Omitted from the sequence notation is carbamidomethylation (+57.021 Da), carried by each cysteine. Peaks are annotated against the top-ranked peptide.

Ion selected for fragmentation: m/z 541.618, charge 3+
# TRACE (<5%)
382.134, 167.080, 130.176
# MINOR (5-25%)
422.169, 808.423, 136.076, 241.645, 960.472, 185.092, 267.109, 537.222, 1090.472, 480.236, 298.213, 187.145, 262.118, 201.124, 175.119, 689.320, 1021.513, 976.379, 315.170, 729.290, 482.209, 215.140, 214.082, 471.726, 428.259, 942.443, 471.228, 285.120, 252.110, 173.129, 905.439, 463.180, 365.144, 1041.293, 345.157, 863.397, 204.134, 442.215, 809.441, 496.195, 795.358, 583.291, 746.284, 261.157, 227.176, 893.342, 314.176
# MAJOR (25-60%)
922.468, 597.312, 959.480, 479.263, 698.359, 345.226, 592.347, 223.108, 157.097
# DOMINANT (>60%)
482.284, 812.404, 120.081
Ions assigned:
120.081 → Imm-F
204.134 → y2
214.082 → b3-H2O
285.120 → b4-H2O
315.170 → y3-NH3
479.263 → y4
592.347 → y5
808.423 → y7
905.439 → y8-NH3
922.468 → y8
Match: GSSAVSIVNSEIFQGK - fairly high, 90%
Theoretical neutral mass: 1621.8312 Da; Cleavages seen: 5 of 15; Source protein: Peroxisomal multifunctional enzyme type 2 (LOC113504311, A0A7E5WQC5); Organism: Trichoplusia ni; Precursor neutral mass: 1621.832 Da; Order not fixed by the main ion series: G1-V8, S10-E11, F13-Q14, G15-K16

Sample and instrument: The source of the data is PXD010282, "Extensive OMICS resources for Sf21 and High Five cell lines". The study's record names Spodoptera frugiperda and Trichoplusia ni. Experimental condition: strain: High Five; material: cells; extract: tryptic peptides, high pH reversed-phase prefractionated; method: MaxQuant Andromeda peak list, HCD FTMS. The proteins had been digested by trypsin. Charge deconvolution was applied to those fragments whose charge was readable.